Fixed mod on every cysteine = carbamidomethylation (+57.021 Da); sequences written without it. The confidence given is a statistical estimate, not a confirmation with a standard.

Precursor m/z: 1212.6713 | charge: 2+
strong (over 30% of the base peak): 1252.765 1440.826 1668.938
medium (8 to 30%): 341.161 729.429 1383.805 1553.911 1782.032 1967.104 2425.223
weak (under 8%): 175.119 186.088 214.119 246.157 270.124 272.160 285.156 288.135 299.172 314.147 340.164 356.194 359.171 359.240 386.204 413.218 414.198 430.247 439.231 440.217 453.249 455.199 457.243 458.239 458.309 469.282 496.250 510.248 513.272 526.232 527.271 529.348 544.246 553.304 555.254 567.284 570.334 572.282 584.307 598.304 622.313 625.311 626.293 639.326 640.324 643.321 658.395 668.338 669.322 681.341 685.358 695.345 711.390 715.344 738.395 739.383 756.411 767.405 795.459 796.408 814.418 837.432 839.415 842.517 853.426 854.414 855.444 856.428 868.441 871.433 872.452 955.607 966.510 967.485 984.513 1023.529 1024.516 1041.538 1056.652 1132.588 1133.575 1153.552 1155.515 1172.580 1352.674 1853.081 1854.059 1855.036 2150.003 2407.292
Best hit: WTAVNALDLGMPVTLIAEAVLAR (confidence 99%)
Elemental formula: C110H182N28O31S | Theoretical neutral mass: 2423.3247 Da | Mass error: +1.4 ppm | Backbone bonds with an ion: 20 of 22 | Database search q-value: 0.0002 | Protein: 6-phosphogluconate dehydrogenase, decarboxylating (SMACR_02832, A0A8S9A005) | Neutral mass: 2423.328 Da | Order not fixed by the main ion series: W1-T2, P12-V13
Annotated peaks:
175.119  y1
186.088  int. NA
214.119  int. VN
246.157  y2
270.124  b2-H2O
272.160  int. TAV
285.156  int. AVN
288.135  b2
299.172  int. NAL
341.161  b3-H2O
356.194  int. AVNA
359.171  b3
359.240  y3
386.204  int. TAVN
414.198  int. NALD
430.247  a4
458.239  b4
458.309  y4
529.348  y5
555.254  b5-NH3
572.282  b5
625.311  b6-H2O
626.293  b6-NH3
643.321  b6
658.395  y6
729.429  y7
738.395  b7-H2O
739.383  b7-NH3
756.411  b7
842.517  y8
853.426  b8-H2O
854.414  b8-NH3
871.433  b8
955.607  y9
966.510  b9-H2O
967.485  b9-NH3
984.513  b9
1023.529  b10-H2O
1024.516  b10-NH3
1041.538  b10
1056.652  y10
1172.580  b11
1252.765  y12
1383.805  y13
1440.826  y14
1553.911  y15
1668.938  y16
1782.032  y17
1853.081  y18
1967.104  y19

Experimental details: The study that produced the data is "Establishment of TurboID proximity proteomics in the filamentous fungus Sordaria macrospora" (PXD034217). The sample under study is from Sordaria macrospora. Sample conditions: material: mycelium; medium: Sordaria Westergaard's medium with 50 nM biotin and 40 mg/L arginine; time: 4 days growth; treatment: biotin boost 10 µM, 30 min; extract: biotin affinity purification (Strep-Tactin). The peptides result from digestion with trypsin. Mass spectrometer used: Q Exactive HF. Processing: isotope clusters collapsed and converted to charge 1; other peaks left as measured.